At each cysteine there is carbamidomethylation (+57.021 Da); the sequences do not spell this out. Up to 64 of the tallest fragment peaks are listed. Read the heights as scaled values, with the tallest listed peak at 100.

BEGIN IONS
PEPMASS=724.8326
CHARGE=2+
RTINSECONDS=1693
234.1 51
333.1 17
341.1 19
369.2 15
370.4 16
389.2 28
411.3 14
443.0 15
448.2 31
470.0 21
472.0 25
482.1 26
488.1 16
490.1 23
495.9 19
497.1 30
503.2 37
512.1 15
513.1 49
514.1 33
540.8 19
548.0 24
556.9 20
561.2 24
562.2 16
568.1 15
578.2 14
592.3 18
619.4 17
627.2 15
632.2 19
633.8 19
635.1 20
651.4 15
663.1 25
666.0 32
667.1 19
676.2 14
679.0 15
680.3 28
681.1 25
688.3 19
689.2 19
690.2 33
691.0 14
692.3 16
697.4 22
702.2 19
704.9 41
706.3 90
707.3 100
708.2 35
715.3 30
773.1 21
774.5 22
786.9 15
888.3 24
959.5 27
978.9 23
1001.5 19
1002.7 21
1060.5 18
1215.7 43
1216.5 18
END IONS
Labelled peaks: 234.1 y2, 333.1 y3, 448.2 y4, 561.2 y5, 676.2 y6, 959.5 y9, 1060.5 y10, 389.2 b3, 490.1 b4, 702.2 b6, 773.1 b7, 888.3 b8, 1001.5 b9, 1215.7 b11, 715.3 prec-H2O++, 1216.5 b11 13C
Possible peptides:
* M[Oxidation]IQTPDADLDVTN (confident, 99%)
PTMs: oxidation on M1; Formula: C59H97N15O25S; Theoretical neutral mass: 1447.6501 Da; Precursor error: +0.4 ppm; Intensity explained: 25%; Bond coverage: 8 of 12; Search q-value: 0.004; Protein: Aminoacyl tRNA synthase complex-interacting multifunctional protein 2 (AIMP2, Q13155); Taxon: Homo sapiens

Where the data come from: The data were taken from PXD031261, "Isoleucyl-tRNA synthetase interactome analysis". Organism(s): Homo sapiens. Conditions of this sample: strain: HEK293T; material: cells (anti-Flag affinity purification eluate); treatment: bait: Flag-tagged IARS1 construct; extract: anti-Flag immunoprecipitation, in-gel trypsin digest. Protease used: trypsin. For these measurements the instrument was Orbitrap Fusion Lumos. Low-resolution MS/MS; allow 0.5 m/z on fragment masses.